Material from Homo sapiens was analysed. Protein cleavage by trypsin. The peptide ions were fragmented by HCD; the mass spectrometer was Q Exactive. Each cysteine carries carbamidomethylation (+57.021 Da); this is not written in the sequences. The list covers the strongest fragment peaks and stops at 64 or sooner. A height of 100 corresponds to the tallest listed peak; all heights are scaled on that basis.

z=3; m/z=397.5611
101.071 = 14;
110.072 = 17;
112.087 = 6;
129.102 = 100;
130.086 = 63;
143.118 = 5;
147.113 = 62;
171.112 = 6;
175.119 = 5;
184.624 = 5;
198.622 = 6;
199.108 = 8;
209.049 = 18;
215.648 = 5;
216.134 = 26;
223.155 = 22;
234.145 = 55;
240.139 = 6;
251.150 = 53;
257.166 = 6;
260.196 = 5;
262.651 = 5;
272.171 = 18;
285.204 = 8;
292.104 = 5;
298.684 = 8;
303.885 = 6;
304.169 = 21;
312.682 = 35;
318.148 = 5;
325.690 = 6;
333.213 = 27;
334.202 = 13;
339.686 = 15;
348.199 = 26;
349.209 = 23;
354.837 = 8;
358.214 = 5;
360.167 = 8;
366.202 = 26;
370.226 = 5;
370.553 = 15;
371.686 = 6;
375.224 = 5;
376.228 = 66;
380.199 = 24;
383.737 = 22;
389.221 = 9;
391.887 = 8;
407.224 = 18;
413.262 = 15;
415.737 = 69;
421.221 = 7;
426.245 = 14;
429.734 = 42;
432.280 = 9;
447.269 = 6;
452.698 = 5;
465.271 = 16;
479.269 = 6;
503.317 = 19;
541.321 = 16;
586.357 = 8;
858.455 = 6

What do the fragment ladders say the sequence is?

The 3+ precursor at m/z 397.5611 corresponds to a neutral mass of 1189.661 Da.

y ions, from the C-terminus, starting at water plus a proton (19.018):
y1 147.113: +128.095 = K
y2 234.145: +87.032 = S
y3 333.213: +99.068 = V
y4 432.280: +99.067 = V
y5 503.317: +71.037 = A
Last y -> MH+ (whole peptide): 687.35 = an open gap

b ions in order from the N-terminus, measured from a proton (1.007):
b2 285.204: +284.197 = a gap (could be K + R, in either order)
b3 413.262: +128.058 = Q
b4 541.321: +128.059 = Q
b 858.455: +317.134 = a gap (could be M + W, in either order)
Spacing between the final b ion and MH+ minus water: 314.20 = an open gap

Given the precursor mass, the b ion at 541.321 and the y ion at 503.317 break bonds that are 147.04 apart: M(+15.99)

Partial sequence: [gap 284.197]QQM[Oxidation]AVVSK.

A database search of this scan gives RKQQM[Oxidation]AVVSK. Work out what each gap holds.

284.197 Da is RK, whose residues add up to 284.196.
Total: 1189.660 Da calculated, 1189.661 Da from the precursor.

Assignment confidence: 0.99
Fragment assignments: 101.071 [Imm-Q], 112.087 [Imm-R-NH3], 129.102 [y1-H2O], 130.086 [y1-NH3], 147.113 [y1], 198.622 [b3-NH3++], 216.134 [y2-H2O], 234.145 [y2], 262.651 [b4-NH3++], 285.204 [b2], 318.148 [internal-M[Oxidation]AV], 333.213 [y3], 371.686 [b6-NH3++], 376.228 [precursor-CH4SO+++], 380.199 [b6++], 391.887 [precursor-NH3+++], 413.262 [b3], 421.221 [b7-NH3++], 429.734 [b7++], 432.280 [y4], 479.269 [b8++], 503.317 [y5], 541.321 [b4], 586.357 [y6-CH4SO], 858.455 [b7]